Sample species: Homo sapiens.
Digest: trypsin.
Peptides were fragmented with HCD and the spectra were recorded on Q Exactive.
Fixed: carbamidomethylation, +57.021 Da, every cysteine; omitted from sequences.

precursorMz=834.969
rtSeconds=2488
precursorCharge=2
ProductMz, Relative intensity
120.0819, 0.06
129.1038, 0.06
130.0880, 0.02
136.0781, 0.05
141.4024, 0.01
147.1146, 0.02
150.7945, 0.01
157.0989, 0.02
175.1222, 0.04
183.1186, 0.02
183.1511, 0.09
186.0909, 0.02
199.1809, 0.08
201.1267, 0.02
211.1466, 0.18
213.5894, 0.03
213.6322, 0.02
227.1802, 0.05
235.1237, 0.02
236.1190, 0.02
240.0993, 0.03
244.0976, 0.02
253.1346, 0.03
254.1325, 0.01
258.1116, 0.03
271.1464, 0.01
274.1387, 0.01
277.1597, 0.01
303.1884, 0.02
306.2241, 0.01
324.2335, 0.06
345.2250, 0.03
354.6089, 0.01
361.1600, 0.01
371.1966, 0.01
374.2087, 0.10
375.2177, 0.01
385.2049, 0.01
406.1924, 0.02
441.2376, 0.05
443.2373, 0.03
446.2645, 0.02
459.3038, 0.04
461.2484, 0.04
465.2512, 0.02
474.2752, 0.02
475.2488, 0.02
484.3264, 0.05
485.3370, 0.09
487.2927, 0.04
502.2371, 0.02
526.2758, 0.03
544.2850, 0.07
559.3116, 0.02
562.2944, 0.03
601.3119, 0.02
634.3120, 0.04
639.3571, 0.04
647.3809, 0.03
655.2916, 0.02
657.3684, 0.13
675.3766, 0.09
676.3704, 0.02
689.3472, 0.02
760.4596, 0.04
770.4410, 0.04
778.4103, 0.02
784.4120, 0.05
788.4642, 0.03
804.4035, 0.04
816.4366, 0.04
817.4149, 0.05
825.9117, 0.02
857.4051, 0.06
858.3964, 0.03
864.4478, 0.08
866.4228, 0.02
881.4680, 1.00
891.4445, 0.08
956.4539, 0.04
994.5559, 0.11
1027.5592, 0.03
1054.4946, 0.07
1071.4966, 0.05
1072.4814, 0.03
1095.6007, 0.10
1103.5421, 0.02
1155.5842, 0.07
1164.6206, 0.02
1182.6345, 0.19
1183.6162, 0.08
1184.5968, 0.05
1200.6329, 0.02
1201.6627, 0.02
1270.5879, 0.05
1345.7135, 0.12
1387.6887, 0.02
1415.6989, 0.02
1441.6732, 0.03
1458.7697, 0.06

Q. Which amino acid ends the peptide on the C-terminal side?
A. R, that is, arginine.

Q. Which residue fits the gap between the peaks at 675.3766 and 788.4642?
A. Gap 113.0876: leucine or isoleucine (L/I), residue mass 113.0841.

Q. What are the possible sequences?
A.
* IPLYSTLPPQQQQR, firm

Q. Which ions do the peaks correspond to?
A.
imm Y	136.0781
y1	175.1222
a2	183.1511
b2	211.1466
int(LY)	277.1597
b3-H2O	306.2241
b3	324.2335
int(PLY)	374.2087
y7++	441.2376
a4	459.3038
b4	487.2927
int(PLYST)	562.2944
a6	647.3809
b6-H2O	657.3684
b6	675.3766
b7-H2O	770.4410
y13++	778.4103
y6	784.4120
b7	788.4642
y7-NH3	864.4478
y7	881.4680
y8	994.5559
y9	1095.6007
y10-H2O	1164.6206
y10	1182.6345
y11	1345.7135
y12	1458.7697

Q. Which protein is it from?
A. ATP-dependent RNA helicase DHX15 (DHX15, O43143), residues 386 to 399.

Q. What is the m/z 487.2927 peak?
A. m/z 487.2927 is assigned as b4, that is, the first 4 residues (IPLY), charge 1+.

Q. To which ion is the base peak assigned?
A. For m/z 881.4680, the assignment is y7: the last 7 residues (PPQQQQR), charge 1+.

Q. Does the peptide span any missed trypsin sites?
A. Zero missed sites.